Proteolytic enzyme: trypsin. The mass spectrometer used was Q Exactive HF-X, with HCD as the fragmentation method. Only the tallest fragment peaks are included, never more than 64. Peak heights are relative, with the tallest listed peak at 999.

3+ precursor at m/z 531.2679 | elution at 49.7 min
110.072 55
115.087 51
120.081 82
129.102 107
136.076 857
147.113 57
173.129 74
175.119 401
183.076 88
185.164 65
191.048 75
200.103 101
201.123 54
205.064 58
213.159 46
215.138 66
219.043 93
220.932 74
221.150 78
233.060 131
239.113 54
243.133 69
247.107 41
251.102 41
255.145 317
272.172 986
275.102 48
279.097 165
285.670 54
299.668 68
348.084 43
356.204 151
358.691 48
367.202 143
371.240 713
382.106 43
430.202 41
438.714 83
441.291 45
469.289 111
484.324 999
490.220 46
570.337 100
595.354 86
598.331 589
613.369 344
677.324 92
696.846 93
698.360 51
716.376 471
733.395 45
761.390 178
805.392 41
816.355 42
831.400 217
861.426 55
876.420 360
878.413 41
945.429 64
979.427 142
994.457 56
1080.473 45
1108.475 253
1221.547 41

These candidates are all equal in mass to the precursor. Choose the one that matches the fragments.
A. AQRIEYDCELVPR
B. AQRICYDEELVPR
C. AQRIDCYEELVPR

Final answer: A, AQRIEYDCELVPR.

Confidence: very strong
Fragment matches:
* 175.119 = y1 +R
* 272.172 = y2 +P
* 371.240 = y3 +V
* 484.324 = y4 +L
* 613.369 = y5 +E
* 716.376 = y6 +C
* 358.691 = y6²⁺
* 831.400 = y7 +D
* 994.457 = y8 +Y
* 696.846 = y11²⁺ +RIE
* 200.103 = b2 +AQ
* 356.204 = b3 +R
* 469.289 = b4 +I
* 598.331 = b5 +E
* 299.668 = b5²⁺
* 761.390 = b6 +Y
* 876.420 = b7 +D
* 438.714 = b7²⁺
* 979.427 = b8 +C
* 490.220 = b8²⁺
* 1108.475 = b9 +E
* 1221.547 = b10 +L
* 255.145 = y2-NH3
* 595.354 = y5-H2O
* 698.360 = y6-H2O
* 183.076 = b2-NH3
* 430.202 = b7-NH3²⁺
* 441.291 = a4
* 570.337 = a5
* 733.395 = a6
* 1080.473 = a9
* 185.164 = int. LV-CO
* 191.048 = int. DC-CO
* 205.064 = int. CE-CO
* 213.159 = int. LV
* 215.138 = int. IE-CO
* 219.043 = int. DC
* 233.060 = int. CE
* 243.133 = int. IE
* 251.102 = int. YD-CO
* 279.097 = int. YD
* 348.084 = int. DCE
* 382.106 = int. YDC
* 136.076 = Y immonium